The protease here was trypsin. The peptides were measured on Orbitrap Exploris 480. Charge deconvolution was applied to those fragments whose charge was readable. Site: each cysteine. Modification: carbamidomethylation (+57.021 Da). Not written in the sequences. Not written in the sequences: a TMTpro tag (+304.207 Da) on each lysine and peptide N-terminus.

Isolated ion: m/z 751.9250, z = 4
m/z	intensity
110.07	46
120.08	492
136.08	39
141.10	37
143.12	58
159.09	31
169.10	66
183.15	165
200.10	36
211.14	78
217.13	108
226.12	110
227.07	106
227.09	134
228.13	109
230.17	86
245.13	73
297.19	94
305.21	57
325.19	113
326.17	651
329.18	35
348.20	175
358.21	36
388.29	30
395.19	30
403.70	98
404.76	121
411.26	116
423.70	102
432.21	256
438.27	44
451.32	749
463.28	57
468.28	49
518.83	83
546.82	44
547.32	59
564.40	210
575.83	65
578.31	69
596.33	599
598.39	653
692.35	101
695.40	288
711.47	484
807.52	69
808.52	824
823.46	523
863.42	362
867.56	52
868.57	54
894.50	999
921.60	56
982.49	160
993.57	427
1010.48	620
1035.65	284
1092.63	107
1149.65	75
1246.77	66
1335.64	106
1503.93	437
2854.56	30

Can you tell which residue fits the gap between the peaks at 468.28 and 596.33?
The residue mass of glutamine (Q) is 128.06, which matches the gap of 128.05.

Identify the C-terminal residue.
That is lysine (K).

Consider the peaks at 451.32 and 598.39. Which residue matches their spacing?
The gap comes to 147.07. The residue that fits is phenylalanine (F), residue mass 147.07.

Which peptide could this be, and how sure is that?
1. YQVQAVVGIDTFGESAPAGVLFK	near certain, 99%

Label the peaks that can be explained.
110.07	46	unassigned
120.08	492	F immonium
136.08	39	Y immonium
141.10	37	internal AP-CO
143.12	58	unassigned
159.09	31	unassigned
169.10	66	internal AP
183.15	165	unassigned
200.10	36	internal QA
211.14	78	unassigned
217.13	108	unassigned
226.12	110	internal PAG
227.07	106	unassigned
227.09	134	unassigned
228.13	109	internal QV
230.17	86	unassigned
245.13	73	unassigned
297.19	94	unassigned
305.21	57	tag ion
325.19	113	internal PAGV
326.17	651	unassigned
329.18	35	unassigned
348.20	175	unassigned
358.21	36	unassigned
388.29	30	unassigned
395.19	30	unassigned
403.70	98	unassigned
404.76	121	unassigned
411.26	116	unassigned
423.70	102	unassigned
432.21	256	unassigned
438.27	44	internal PAGVL
451.32	749	y1+
463.28	57	unassigned
468.28	49	b1+
518.83	83	unassigned
546.82	44	unassigned
547.32	59	unassigned
564.40	210	unassigned
575.83	65	unassigned
578.31	69	unassigned
596.33	599	b2+
598.39	653	y2+
692.35	101	unassigned
695.40	288	b3+
711.47	484	y3+
807.52	69	unassigned
808.52	824	unassigned
823.46	523	b4+
863.42	362	unassigned
867.56	52	y5+
868.57	54	y5+ isotope
894.50	999	b5+
921.60	56	unassigned
982.49	160	unassigned
993.57	427	b6+
1010.48	620	unassigned
1035.65	284	y7+
1092.63	107	b7+
1149.65	75	b8+
1246.77	66	unassigned
1335.64	106	unassigned
1503.93	437	unassigned
2854.56	30	unassigned

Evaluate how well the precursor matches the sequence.
Calculation gives m/z 751.9214, hence an error of +4.7 ppm.